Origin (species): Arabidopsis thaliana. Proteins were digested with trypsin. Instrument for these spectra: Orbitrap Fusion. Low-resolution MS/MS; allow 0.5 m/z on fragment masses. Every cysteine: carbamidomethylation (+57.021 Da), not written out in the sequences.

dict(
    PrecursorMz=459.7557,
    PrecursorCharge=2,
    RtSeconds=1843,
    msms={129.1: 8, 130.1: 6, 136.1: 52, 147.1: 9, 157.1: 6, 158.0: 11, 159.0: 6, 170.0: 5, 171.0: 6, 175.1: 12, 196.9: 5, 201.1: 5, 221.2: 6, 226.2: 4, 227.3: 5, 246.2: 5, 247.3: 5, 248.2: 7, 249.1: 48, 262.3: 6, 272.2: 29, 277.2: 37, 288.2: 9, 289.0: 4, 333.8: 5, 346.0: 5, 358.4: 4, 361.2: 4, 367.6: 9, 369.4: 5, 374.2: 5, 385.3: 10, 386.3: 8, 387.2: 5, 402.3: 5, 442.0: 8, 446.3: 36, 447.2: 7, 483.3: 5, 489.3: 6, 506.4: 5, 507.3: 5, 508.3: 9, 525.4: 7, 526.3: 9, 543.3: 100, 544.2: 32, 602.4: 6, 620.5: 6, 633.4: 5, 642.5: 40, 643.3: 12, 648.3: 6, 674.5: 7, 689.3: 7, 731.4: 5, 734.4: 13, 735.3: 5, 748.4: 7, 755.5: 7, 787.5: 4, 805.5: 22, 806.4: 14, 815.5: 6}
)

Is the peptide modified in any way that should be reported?
No modifications to list.

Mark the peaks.
m/z 175.1: y1 +R
m/z 262.3: y2 +S
m/z 446.3: y4 +PS
m/z 543.3: y5 +P
m/z 272.2: y5²⁺
m/z 642.5: y6 +V
m/z 805.5: y7 +Y
m/z 277.2: b2 +LY
m/z 158.0: y1-NH3
m/z 525.4: y5-H2O
m/z 526.3: y5-NH3
m/z 787.5: y7-H2O
m/z 249.1: a2
m/z 136.1: Y immonium
m/z 447.2: y4+i
m/z 544.2: y5+i
m/z 643.3: y6+i
m/z 806.4: y7+i

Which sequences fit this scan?
#1 LYVPPSSR (prob. 0.99)